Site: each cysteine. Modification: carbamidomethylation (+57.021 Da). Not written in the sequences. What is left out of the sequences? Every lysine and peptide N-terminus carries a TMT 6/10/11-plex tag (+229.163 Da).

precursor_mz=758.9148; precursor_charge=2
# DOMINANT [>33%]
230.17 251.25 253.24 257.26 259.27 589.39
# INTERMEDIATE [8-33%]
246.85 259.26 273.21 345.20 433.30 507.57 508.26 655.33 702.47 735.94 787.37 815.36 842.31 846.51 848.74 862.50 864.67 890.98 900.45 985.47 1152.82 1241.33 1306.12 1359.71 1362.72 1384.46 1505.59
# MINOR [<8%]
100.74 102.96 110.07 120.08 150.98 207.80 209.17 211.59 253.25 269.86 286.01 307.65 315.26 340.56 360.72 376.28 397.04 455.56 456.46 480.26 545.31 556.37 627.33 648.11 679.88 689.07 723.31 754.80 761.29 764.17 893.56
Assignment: DYFCIGVGK, 99%
Modified residues: only the fixed ones | Calculated monoisotopic mass: 1515.8161 Da | Share of listed intensity explained: 28% | Cleavages seen: 8 of 8 | From protein: Uncharacterized protein (MGAL_10B061575, A0A8B6EA84) | Location: 130-138 | Neutral mass: 1515.815 Da
Peaks accounted for: [(120.08, "imm F"), (230.17, "whole tag"), (345.20, "b1"), (376.28, "y1"), (433.30, "y2"), (480.26, "a2"), (508.26, "b2"), (589.39, "y4"), (627.33, "a3"), (655.33, "b3"), (702.47, "y5"), (787.37, "a4"), (815.36, "b4"), (862.50, "y6"), (985.47, "b6")]

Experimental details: Sample from Mytilus galloprovincialis. The digest was prepared with trypsin. Instrument | LTQ Orbitrap Elite.